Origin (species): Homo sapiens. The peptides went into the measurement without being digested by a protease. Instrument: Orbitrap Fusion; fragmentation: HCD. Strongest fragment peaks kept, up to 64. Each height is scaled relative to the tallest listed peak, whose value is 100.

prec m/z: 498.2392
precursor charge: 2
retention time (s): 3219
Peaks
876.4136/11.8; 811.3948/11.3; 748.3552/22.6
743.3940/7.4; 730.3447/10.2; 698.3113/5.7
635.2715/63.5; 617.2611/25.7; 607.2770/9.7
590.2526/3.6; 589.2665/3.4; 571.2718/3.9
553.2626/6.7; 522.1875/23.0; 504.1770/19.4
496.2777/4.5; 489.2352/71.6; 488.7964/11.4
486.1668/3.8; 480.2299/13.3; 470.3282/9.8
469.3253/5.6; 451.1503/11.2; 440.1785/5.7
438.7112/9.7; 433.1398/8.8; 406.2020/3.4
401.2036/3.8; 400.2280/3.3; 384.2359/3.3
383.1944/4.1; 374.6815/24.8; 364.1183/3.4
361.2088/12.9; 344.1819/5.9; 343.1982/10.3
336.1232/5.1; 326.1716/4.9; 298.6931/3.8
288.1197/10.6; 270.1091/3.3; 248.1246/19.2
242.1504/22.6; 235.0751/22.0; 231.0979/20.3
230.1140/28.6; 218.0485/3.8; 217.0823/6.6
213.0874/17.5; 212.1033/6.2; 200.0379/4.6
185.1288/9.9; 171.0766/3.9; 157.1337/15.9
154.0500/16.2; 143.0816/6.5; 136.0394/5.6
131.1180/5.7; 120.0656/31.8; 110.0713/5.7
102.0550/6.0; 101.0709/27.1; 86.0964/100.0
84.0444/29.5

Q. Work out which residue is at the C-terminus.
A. T = threonine.

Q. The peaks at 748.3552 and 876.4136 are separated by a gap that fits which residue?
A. The residue matching the gap of 128.0584 is glutamine (Q), residue mass 128.0586.

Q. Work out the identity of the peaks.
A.
84.0444	Imm-Q-17
86.0964	Imm-L/I
101.0709	Imm-Q
102.0550	y1-18
120.0656	y1
157.1337	int AI-28
171.0766	b2-64
185.1288	int AI
217.0823	int TD
230.1140	y2-18
231.0979	y2-17
235.0751	b2
242.1504	int LQ
248.1246	y2
270.1091	int TDA-18
288.1197	int TDA
336.1232	b3
343.1982	y3-18
344.1819	y3-17
361.2088	y3
364.1183	int M[Oxidation]TD
401.2036	int TDAI
433.1398	b4-18
451.1503	b4
489.2352	precursor-18^2
504.1770	b5-18
522.1875	b5
571.2718	b6-64
607.2770	a6
617.2611	b6-18
635.2715	b6
730.3447	b7-18
743.3940	y7-18
748.3552	b7
876.4136	b8

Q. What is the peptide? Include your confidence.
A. SM[Oxidation]TDAILQT
Match confidence: 99%

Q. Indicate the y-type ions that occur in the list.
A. y1, y2 and y3.

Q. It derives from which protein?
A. Guanylate-binding protein 1 (GBP1, P32455), residues 470 to 478.

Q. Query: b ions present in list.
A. b2, b3, b4, b5, b6, b7 and b8.